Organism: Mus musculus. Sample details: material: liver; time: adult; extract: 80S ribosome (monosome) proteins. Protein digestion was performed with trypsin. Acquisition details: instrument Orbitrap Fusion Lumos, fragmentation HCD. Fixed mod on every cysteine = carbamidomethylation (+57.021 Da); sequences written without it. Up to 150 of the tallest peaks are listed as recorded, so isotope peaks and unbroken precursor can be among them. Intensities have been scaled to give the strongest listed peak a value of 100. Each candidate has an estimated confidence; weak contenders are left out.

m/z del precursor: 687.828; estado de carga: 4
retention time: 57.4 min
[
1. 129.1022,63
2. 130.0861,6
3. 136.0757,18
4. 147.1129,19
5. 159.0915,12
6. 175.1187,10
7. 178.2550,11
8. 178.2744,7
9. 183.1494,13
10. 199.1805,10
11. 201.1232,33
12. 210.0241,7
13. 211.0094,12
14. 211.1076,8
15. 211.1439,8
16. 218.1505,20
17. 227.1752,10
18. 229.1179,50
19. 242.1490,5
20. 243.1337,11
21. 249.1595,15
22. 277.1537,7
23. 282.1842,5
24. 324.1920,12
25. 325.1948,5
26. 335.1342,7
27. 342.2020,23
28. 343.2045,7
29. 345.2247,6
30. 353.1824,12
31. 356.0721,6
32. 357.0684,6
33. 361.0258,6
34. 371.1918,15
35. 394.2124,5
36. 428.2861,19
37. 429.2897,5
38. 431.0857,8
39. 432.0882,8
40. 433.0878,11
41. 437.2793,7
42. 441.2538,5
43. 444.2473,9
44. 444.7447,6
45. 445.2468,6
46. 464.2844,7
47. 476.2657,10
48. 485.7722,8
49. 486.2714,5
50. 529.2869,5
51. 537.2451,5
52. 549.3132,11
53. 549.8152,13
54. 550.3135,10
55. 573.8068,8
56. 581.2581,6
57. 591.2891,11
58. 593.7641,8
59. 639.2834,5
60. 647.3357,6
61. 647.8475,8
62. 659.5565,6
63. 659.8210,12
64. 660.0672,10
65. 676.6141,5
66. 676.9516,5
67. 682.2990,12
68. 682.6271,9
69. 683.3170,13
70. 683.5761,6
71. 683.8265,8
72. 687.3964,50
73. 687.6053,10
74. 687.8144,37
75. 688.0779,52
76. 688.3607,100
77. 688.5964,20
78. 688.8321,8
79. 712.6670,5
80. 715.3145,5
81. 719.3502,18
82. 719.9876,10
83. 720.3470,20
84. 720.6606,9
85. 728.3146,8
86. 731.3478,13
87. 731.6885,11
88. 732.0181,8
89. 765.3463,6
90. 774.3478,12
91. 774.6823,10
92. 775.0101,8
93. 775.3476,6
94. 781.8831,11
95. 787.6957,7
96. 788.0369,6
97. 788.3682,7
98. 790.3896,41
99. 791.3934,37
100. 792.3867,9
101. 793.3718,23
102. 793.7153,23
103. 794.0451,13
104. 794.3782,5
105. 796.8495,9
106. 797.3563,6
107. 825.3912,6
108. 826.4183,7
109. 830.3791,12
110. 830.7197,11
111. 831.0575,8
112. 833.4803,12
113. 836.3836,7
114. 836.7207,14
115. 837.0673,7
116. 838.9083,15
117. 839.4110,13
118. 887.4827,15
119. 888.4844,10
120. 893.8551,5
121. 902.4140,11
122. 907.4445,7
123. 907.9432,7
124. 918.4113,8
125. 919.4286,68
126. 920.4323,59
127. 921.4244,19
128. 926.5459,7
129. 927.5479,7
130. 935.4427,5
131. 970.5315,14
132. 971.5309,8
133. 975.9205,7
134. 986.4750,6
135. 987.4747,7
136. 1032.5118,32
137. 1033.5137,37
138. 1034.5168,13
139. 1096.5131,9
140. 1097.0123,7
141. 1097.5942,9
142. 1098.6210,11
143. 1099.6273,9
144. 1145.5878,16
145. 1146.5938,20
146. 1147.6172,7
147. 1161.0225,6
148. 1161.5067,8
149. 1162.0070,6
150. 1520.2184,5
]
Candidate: [Acetyl]-AKEWGYASHNGPDHWHELYPIAK
Probability: 0.99
PTMs: acetylation on the N-terminus
Molecular formula: C128H174N34O35
Calculated mass: 2747.2881 Da
Bonds covered: 16 of 22
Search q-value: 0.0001
Protein: Carbonic anhydrase 3 (Ca3, P16015)
Neutral mass: 2747.283 Da
Residues whose order the peaks leave open: A1-K2, G5-Y6, A7-S8, G11-D13, P20-I21
Interpreted peaks: 129.1022 y1-H2O, 130.0861 y1-NH3, 136.0757 imm Y, 147.1129 y1, 159.0915 imm W, 201.1232 y2-NH3, 218.1505 y2, 242.1490 b2, 353.1824 b3-H2O, 371.1918 b3, 428.2861 y4, 429.2897 y4 isotope, 445.2468 internal YPIA, 485.7722 y8++, 486.2714 y8++ isotope, 593.7641 b10++, 639.2834 b16+++, 647.3357 y10++, 682.2990 b17+++, 682.6271 b17+++ isotope, 683.3170 parent-H2O++++, 683.5761 parent-NH3++++, 683.8265 parent-NH3++++ isotope, 719.9876 b18+++, 728.3146 b13++, 731.3478 y19+++, 731.6885 y19+++ isotope, 732.0181 y19+++ 2nd isotope, 774.3478 b19+++, 774.6823 b19+++ isotope, 775.0101 b19+++ 2nd isotope, 775.3476 b19+++ 3rd isotope, 781.8831 y13++, 793.3718 y20+++, 796.8495 b14++, 797.3563 b14++ isotope, 830.3791 b7-H2O, 833.4803 y7, 836.3836 y21+++, 836.7207 y21+++ isotope, 838.9083 y14++, 839.4110 y14++ isotope, 907.4445 y15++, 907.9432 y15++ isotope, 918.4113 b8-NH3, 935.4427 b8, 970.5315 y8, 971.5309 y8 isotope, 986.4750 y17++, 1096.5131 y19++, 1097.0123 y19++ isotope, 1161.0225 b19++
Likely also present: EVLLEAQDMAVR, 2+, precursor 687.36. Ions: 175.1187 y1, 229.1179 b2, 342.2020 b3, 345.2247 y3, 476.2657 y4, 591.2891 y5, 719.3502 y6, 790.3896 y7, 919.4286 y8, 1032.5118 y9